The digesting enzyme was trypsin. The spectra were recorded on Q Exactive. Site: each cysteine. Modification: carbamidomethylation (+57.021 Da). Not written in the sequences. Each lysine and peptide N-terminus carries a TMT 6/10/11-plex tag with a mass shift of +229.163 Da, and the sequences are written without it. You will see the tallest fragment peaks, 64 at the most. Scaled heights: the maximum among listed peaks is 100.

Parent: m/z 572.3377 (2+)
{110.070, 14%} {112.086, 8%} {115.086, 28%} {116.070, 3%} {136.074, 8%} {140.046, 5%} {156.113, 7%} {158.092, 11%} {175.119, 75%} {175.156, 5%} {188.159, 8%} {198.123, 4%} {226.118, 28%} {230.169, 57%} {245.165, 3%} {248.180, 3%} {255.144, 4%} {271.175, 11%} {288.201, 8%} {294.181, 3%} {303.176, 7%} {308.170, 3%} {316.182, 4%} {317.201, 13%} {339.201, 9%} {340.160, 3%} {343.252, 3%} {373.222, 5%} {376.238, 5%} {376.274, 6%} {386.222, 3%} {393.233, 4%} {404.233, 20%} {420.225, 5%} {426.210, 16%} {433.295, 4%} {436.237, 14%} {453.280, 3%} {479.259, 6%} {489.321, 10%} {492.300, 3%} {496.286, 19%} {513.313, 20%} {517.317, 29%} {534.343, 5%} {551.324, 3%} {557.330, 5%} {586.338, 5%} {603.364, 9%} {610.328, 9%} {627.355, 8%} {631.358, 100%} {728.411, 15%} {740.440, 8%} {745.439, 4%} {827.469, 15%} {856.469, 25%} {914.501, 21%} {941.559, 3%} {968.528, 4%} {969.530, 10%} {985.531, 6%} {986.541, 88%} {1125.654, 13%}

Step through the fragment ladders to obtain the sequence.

The precursor ion (m/z 572.3377, charge 2+) has a neutral mass of 1142.661 Da.

Take water plus a proton (19.018) as the start and read the y series from the C-terminus:
y1 175.119: +156.101 = R
y2 288.201: +113.082 = L/I
y4 513.313: +225.112 = a gap consistent with P + Q
y5 627.355: +114.042 = N
y6 740.440: +113.085 = L/I
y7 827.469: +87.029 = S
Delta mass, final y ion to intact peptide (MH+): 316.20 = S with the terminal +229.16

b ladder as read from the N-terminus, with a proton (1.007) as the base:
b1 317.201: +316.194 = S with the terminal +229.16
b2 404.233: +87.032 = S
b3 517.317: +113.084 = L/I
b4 631.358: +114.041 = N
b5 728.411: +97.053 = P
b6 856.469: +128.058 = Q
Remainder from the last b ion to MH+ minus water: 269.19 = a gap consistent with L/I + R

Match: SSINPQLR, calculated mass 1142.661 Da. The mass differences alone cannot distinguish L from I.

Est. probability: 99%
Fragment matches:
175.119 y1
288.201 y2
513.313 y4
627.355 y5
740.440 y6
827.469 y7
317.201 b1
404.233 b2
517.317 b3
631.358 b4
728.411 b5
856.469 b6
158.092 y1-17
271.175 y2-17
496.286 y4-17
610.328 y5-17
386.222 b2-18
376.238 a2
489.321 a3
603.364 a4
198.123 int. PQ-28
226.118 int. PQ
339.201 int. PQL
340.160 int. NPQ
112.086 R-17 immonium
230.169 tag ion